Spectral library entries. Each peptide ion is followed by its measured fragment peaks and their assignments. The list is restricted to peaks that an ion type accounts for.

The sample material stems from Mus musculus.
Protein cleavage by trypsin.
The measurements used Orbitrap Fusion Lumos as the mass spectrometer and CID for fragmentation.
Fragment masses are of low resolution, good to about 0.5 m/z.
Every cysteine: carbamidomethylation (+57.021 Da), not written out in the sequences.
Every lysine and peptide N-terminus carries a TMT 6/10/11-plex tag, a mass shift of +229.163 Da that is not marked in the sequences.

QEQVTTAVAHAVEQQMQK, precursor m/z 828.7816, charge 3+
357.84:7 b4++;376.24:24 y1;487.31:9 b2;504.32:19 y2;543.80:11 b8++;615.24:7 b3;635.30:36 y3;647.83:68 b10++;
655.54:7 y9-H2O++;664.38:25 y9++;683.39:100 b11++;699.92:13 y10++;714.45:8 b4;732.89:77 b12++;745.38:7 y4-H2O;763.36:33 y4;
788.34:8 b13-H2O++;797.43:72 b13++ or b5-H2O;861.44:45 b14++;874.42:13 y5-NH3;891.39:38 y5;916.62:10 b15-H2O++ or b6;925.56:56 b15++;987.48:18 b7;
991.03:39 b16++;999.55:9 y16++;1003.40:7 y6-NH3;1055.21:58 b17++;1063.98:8 y17++;1086.55:33 b8;1102.48:6 y7-NH3;1119.55:59 y7;
1120.59:7 y7 13C;1157.56:68 b9;1158.75:9 b9 13C;1190.79:48 y8;1327.68:13 y9
Posterior probability: 0.99

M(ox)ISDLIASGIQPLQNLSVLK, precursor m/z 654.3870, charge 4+
376.31:46 y1;459.85:22 b6++;489.39:100 y2;495.39:37 b7++;538.91:16 b8++;567.38:20 b9++;588.39:15 y3;621.05:42 y9++;
623.97:92 b10++;675.51:32 y4;685.06:30 y10++;687.95:15 b11++;741.46:15 y11++;770.01:16 y12++;793.00:3 b13++;813.53:13 y13++;
848.87:11 y14++;857.09:3 b14++;914.10:13 b15++;918.51:14 b6;970.64:11 b16++;989.52:7 b7;1005.16:22 b17-H2O++;1014.23:7 b17++;
1076.52:4 b8;1133.52:6 b9;1374.78:3 b11
Posterior probability: 0.99

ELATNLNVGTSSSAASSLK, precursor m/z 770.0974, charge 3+
376.25:72 y1;377.32:12 y1 13C;489.35:55 y2;490.27:20 y2 13C;576.37:36 y3;577.37:9 y3 13C;622.20:16 b10++;656.48:21 b11-H2O++;
663.35:28 y4;664.34:9 y4 13C;700.04:13 b12-H2O++;734.42:32 y5;752.55:38 b13++;758.49:80 b5;759.65:10 b5 13C;779.15:46 b14-H2O++;
823.75:100 b15++;857.94:12 b16-H2O++;867.18:56 b16++;871.49:10 b6;872.44:5 b6 13C;874.45:22 y7-H2O or y16-H2O++;985.47:8 b7;986.42:6 b7 13C;
1084.58:20 b8
Posterior probability: 0.99